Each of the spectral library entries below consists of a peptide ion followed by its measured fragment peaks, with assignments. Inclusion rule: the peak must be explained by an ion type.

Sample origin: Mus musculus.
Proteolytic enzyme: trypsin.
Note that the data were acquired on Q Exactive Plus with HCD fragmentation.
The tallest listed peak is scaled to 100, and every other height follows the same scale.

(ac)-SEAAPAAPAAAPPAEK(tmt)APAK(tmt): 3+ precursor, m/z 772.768
102.055 10 a1
141.102 26 int(AP-CO)
169.097 70 int(AP)
195.112 4 int(PP)
230.170 40 whole tag
240.134 85 int(AAP)
241.081 71 b2-H2O
259.092 41 b2
266.149 8 int(APP)
302.134 7 a3
311.171 32 int(AAPA)
312.118 5 b3-H2O
330.129 100 b3
337.186 10 int(PAAP)
376.275 15 y1
383.154 4 b4-H2O
401.166 27 b4
408.223 10 int(PAAPA)
479.260 8 int(PAAPAA)
486.833 6 y5++
498.218 4 b5
544.365 24 y3
615.402 10 y4
635.399 18 y8++
683.925 92 y9++
719.443 12 y10++
752.450 4 int(PPAEK(tmt))
754.962 6 y11++
755.464 7 y11++ isotope
823.485 10 int(PPAEK(tmt)A)
839.006 21 y13++
839.507 25 y13++ isotope
972.655 4 y5
1269.790 8 y8
1366.843 15 y9
Reliability: 0.99